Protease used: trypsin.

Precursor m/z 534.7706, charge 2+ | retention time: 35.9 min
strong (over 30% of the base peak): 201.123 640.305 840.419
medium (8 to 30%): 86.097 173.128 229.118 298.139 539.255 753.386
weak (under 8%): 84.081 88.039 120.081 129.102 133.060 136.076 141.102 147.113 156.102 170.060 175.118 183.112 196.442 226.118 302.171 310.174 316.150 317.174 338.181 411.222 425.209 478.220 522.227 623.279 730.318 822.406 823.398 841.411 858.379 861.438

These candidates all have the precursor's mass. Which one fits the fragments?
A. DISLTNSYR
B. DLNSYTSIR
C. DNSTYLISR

Answer: A
b and y ions matched in the spectrum: 9 for A, 3 for B and 1 for C.

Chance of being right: 0.99
Fragment ions: immonium L/I = 86.097, a1 = 88.039, immonium Y = 136.076, y1 = 175.118, a2 = 201.123, b2 = 229.118, b3-H2O = 298.139, int SLT = 302.171, b3 = 316.150, y2 = 338.181, b4-H2O = 411.222, y3 = 425.209, y4-NH3 = 522.227, y4 = 539.255, y5-NH3 = 623.279, y5 = 640.305, y6 = 753.386, y7-H2O = 822.406, y7-NH3 = 823.398, y7 = 840.419